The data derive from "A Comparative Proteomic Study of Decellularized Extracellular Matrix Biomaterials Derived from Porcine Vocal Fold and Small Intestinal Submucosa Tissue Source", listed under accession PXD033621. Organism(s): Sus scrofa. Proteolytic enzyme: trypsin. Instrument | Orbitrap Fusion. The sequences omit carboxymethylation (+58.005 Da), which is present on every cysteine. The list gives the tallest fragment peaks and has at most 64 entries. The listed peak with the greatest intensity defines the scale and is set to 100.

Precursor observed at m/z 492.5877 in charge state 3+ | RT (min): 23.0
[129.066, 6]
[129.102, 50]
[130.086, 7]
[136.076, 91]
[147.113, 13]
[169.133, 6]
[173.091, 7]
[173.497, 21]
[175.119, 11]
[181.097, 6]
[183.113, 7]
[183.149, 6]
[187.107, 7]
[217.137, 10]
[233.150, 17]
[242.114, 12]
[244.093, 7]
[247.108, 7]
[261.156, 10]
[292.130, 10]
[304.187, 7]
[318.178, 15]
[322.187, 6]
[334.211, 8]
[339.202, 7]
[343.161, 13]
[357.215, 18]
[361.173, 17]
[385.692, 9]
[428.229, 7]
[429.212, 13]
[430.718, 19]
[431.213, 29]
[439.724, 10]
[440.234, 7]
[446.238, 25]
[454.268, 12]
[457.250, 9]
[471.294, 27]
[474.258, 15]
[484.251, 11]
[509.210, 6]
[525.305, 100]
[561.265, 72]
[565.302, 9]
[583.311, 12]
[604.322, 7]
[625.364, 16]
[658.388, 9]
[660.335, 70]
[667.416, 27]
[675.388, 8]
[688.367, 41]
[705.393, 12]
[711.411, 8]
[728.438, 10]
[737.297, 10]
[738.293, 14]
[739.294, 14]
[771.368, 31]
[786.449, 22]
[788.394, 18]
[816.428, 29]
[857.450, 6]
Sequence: KLDPAYQVDQGNK
Certainty: 0.99
Modified residues: none
Elemental formula: C64H102N18O22
Matched intensity: 58%
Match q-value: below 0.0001
Peak assignments: 525.305 b5 | 136.076 immonium Y | 561.265 y5 | 660.335 y6 | 129.102 y1-18 | 688.367 b6 | 771.368 y7-17 | 816.428 b7 | 446.238 y4 | 788.394 y7 | 357.215 b3 | 318.178 y3 | 429.212 y4-17 | 147.113 y1 | 343.161 internal QVD | 454.268 b4 | 292.130 internal YQ | 261.156 y2 | 385.692 y7-18^2 | 428.229 y4-18 | 244.093 internal DQ | 339.202 b3-18 | 130.086 y1-17